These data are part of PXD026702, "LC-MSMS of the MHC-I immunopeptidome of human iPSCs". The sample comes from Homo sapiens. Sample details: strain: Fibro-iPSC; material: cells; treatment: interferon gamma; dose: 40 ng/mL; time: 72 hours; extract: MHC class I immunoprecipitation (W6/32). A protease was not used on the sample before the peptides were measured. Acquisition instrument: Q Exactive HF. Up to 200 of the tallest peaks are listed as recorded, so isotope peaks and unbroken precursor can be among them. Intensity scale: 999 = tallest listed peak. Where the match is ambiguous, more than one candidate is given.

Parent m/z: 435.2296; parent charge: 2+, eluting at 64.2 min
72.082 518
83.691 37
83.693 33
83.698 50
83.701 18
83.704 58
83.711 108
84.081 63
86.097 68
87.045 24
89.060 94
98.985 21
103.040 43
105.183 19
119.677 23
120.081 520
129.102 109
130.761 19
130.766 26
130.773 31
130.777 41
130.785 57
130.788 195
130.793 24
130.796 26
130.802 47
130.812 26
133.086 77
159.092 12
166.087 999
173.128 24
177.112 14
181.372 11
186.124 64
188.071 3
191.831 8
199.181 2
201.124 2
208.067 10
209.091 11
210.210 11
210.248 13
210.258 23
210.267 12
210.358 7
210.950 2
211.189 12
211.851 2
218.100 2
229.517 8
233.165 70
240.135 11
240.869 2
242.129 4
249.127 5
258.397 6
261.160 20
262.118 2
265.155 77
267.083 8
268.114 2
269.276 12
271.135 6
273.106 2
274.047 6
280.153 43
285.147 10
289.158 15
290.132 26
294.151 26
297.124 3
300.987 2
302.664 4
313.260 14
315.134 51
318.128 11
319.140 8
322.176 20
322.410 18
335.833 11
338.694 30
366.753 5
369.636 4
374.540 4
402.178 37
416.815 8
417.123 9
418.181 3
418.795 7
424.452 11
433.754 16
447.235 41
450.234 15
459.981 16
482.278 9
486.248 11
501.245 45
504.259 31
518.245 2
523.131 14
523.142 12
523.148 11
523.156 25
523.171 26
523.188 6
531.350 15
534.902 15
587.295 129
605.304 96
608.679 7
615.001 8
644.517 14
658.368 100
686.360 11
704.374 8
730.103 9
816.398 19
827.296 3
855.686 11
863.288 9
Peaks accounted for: imm(V) at 72.082, imm(K-NH3) at 84.081, imm(F) at 120.081, y1+ at 166.087, TV-CO internal at 173.128, b2+ at 186.124, TV internal at 201.124, GGF internal at 262.118, y2+ at 265.155, b7-H2O++ at 294.151, GGFG internal at 319.140, b5+ at 447.235, b6-H2O+ at 486.248, b6+ at 504.259, b7-H2O+ at 587.295, b7+ at 605.304, b8-H2O+ at 686.360, b8+ at 704.374
Putative peptide: GKGGFGTVF, probability 99%
Formula: C41H60N10O11
Monoisotopic mass: 868.4443 Da
Intensity explained: 53%
Bonds covered: 5 of 8
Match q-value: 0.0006